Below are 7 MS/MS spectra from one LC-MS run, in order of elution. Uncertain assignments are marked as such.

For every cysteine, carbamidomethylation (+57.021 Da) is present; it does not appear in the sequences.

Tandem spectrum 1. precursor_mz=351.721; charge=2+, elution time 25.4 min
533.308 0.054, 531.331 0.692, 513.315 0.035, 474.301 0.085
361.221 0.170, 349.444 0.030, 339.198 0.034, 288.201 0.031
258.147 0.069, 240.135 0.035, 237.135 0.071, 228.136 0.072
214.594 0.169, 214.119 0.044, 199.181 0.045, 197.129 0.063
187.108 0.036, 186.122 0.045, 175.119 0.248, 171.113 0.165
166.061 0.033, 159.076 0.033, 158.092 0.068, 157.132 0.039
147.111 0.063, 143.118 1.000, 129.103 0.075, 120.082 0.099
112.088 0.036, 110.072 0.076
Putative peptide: GLGLSVR picked at isotope +1 - highly likely, 90%
What each peak is:
a2: 143.12
y5: 531.33
y1: 175.12
y3: 361.22
b2: 171.11
y4: 474.30
b3: 228.14
int GLS: 258.15
y1-NH3: 158.09
immonium R-NH3: 112.09
int SV: 187.11
y5-H2O: 513.32
int GLS-H2O: 240.14

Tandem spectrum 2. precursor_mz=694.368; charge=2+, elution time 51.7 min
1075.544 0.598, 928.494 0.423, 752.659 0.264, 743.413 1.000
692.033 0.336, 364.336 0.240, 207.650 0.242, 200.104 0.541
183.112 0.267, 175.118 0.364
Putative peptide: AAGLFNAPASQ[Deamidated]LAR - more likely than not, 80%
What each peak is:
y7: 743.41
y10: 1075.54
b3: 200.10
y9: 928.49
y1: 175.12

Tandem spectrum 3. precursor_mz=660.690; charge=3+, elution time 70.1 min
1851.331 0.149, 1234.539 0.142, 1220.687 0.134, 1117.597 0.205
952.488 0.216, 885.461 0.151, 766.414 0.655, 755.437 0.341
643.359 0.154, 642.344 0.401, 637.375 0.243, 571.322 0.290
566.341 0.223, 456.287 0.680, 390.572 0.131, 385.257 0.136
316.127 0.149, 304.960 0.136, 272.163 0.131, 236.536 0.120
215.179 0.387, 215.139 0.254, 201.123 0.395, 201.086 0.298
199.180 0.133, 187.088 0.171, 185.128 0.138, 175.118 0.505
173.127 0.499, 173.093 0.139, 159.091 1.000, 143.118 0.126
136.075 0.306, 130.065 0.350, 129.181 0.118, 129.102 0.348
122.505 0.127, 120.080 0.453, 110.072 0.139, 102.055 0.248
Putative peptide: RNPVVAEWEAALADAPLR picked at isotope +2 - almost certain, 99%
What each peak is:
immonium W: 159.09
y4: 456.29
b7: 766.41
y1: 175.12
y6: 642.34
y7: 755.44
int AE: 201.09
y5: 571.32
immonium E: 102.06
b6: 637.38
b5: 566.34
b8: 952.49
int EW: 316.13
int AL: 185.13
y3: 385.26

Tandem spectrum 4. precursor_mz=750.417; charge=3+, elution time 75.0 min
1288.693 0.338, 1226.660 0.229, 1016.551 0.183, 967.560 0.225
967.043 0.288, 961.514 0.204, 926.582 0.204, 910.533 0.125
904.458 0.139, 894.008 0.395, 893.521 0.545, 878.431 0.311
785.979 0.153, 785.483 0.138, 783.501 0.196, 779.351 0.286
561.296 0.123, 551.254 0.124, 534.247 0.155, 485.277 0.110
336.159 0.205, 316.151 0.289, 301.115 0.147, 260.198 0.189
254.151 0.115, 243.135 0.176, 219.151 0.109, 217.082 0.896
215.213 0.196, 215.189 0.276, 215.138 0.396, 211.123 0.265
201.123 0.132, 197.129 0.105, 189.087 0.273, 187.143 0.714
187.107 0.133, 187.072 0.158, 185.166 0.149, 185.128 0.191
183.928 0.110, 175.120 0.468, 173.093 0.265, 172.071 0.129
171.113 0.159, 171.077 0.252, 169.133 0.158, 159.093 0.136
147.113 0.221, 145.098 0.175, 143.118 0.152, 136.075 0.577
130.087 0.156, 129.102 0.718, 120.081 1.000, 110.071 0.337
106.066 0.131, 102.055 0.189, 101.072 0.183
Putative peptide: TDVFSEEFLLQRPLLTAIR picked at isotope +1 - highly likely, 90%
What each peak is:
immonium F: 120.08
b2: 217.08
y15++: 893.52
y1: 175.12
b3: 316.15
y16++: 967.04
a2: 189.09
y7: 783.50
immonium E: 102.06
immonium Q: 101.07
y13++ isotope: 785.98
y13++: 785.48

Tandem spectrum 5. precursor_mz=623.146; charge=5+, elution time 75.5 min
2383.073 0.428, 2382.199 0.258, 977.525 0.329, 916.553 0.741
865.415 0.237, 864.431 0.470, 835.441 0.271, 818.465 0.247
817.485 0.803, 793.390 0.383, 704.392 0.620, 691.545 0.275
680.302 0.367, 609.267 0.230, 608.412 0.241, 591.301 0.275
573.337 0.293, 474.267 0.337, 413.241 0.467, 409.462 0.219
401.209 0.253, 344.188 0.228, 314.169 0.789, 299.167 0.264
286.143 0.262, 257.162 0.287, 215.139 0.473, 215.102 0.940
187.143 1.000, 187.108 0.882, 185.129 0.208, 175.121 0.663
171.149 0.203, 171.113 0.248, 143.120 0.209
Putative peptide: TLETLGKPVVAAINGAALGGGLEIALACHHR picked at isotope +2 - highly likely, 85%
What each peak is:
a2: 187.14
y1: 175.12
b2: 215.14
y7: 864.43
int GLEI: 413.24
y6: 793.39
y5: 680.30
y8: 977.53
y4: 609.27
b3: 344.19

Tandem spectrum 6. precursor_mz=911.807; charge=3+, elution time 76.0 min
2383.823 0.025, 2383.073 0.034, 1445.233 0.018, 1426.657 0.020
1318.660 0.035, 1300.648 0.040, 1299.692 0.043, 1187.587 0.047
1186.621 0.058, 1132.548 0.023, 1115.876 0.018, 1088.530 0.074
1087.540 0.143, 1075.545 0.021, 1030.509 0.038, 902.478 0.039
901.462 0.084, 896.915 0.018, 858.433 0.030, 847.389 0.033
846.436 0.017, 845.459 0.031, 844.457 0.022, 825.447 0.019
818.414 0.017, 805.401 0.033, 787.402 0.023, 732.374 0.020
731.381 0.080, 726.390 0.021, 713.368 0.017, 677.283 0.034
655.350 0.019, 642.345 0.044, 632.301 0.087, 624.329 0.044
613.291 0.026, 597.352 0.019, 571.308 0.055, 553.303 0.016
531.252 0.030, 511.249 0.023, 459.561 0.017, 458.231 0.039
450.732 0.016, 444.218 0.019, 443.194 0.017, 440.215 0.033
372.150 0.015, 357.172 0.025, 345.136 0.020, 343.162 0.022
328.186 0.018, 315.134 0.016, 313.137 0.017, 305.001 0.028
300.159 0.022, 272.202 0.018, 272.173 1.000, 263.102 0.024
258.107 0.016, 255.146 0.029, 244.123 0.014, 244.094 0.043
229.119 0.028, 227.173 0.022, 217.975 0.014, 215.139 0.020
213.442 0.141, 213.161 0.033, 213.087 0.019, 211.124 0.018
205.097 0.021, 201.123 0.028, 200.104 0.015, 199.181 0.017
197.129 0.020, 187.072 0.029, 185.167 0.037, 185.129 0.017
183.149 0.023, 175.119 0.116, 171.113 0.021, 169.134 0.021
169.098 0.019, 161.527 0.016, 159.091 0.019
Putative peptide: GEGAILVDRQGNSITAGVHPMGDLAPR picked at isotope +2 - less likely, 25%
What each peak is:
y2: 272.17
y21-NH3++: 1087.54
y1: 175.12
b3: 244.09
b2: 187.07
y2-NH3: 255.15
y11-NH3: 1132.55
int DLA: 300.16
y10-NH3: 1075.55
int LVD: 328.19
y16++: 818.41
int EGA: 258.11
b4: 315.13
y5-H2O: 553.30

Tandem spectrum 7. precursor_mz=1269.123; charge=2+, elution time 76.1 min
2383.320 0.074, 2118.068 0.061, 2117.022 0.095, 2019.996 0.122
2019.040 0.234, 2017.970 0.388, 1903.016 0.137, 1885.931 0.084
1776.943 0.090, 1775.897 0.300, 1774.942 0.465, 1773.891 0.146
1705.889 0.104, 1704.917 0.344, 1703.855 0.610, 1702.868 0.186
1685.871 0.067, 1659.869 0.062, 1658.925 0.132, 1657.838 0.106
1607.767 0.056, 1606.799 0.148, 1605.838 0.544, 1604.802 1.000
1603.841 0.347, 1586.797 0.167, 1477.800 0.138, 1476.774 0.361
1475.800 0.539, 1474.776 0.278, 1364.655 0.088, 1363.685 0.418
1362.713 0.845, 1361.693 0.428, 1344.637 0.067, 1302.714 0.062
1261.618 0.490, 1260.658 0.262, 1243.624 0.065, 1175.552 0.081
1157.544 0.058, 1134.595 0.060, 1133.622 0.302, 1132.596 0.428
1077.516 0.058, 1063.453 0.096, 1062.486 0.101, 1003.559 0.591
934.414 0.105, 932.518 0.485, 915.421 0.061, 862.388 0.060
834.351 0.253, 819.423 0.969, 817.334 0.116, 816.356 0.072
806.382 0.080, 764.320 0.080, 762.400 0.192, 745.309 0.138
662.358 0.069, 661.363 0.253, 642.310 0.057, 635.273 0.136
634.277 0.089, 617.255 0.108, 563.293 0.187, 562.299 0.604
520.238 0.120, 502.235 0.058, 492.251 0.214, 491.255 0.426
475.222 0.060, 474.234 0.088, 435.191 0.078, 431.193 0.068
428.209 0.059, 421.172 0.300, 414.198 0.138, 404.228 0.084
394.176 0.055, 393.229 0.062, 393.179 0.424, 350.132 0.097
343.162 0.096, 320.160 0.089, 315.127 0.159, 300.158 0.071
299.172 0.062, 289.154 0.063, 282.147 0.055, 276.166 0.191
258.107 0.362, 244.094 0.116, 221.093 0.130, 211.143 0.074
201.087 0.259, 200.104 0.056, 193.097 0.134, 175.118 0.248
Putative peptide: unknown

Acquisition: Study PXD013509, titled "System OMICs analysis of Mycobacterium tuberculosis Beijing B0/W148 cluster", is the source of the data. Source species: Mycobacterium tuberculosis. Conditions of this sample: material: cells; medium: Middlebrook 7H9 with OADC; extract: whole-cell lysate, in-gel trypsin digest. Digestion: trypsin. Tandem mass spectra were obtained on Q Exactive.